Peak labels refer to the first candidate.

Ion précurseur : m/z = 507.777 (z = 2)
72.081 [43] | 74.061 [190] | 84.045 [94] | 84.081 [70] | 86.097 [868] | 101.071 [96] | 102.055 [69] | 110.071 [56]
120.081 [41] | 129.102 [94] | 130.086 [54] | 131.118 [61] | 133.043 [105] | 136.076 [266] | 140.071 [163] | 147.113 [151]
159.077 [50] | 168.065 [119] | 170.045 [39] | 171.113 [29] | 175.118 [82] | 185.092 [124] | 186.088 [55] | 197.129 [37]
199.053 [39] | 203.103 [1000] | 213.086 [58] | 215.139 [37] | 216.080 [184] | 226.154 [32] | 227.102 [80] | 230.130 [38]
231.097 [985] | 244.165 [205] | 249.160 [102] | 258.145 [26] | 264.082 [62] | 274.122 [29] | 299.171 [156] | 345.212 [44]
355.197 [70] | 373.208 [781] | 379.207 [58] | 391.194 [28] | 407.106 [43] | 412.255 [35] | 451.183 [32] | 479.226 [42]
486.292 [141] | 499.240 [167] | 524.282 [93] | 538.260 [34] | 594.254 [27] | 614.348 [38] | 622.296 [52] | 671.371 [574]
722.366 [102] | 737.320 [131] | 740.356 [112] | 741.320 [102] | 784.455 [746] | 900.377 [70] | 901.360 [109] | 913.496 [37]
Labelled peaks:
* 147.113 = y(1) +K
* 373.208 = y(3) +PE
* 486.292 = y(4) +L
* 614.348 = y(5) +Q
* 671.371 = y(6) +G
* 784.455 = y(7) +I
* 913.496 = y(8) +E
* 231.097 = b(2) +TE
* 129.102 = y(1)-H2O
* 130.086 = y(1)-NH3
* 258.145 = y(2)-H2O
* 355.197 = y(3)-H2O
* 213.086 = b(2)-H2O
* 722.366 = b(7)-NH3
* 74.061 = a(1)
* 203.103 = a(2)
* 171.113 = int. IG
* 186.088 = int. GQ
* 227.102 = int. PE
* 299.171 = int. IGQ
* 412.255 = int. IGQL
* 84.045 = Imm-E-H2O
* 84.081 = Imm-K-NH3
* 86.097 = Imm-L/I
* 101.071 = Imm-Q
* 102.055 = Imm-E
Top candidate: TEIGQLPEK
Match confidence: 99%
Modified residues: none | Species: Nezara viridula | Observed mass: 1013.539 Da | Stretches of unproven order: P7-E8

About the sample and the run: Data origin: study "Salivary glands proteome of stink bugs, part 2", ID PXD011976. Sample origin: Nezara viridula. Experimental condition: material: salivary glands; sex and stage: mature female; extract: soluble protein extract, trypsin digest. The protease here was trypsin. The instrument used was Q Exactive Plus.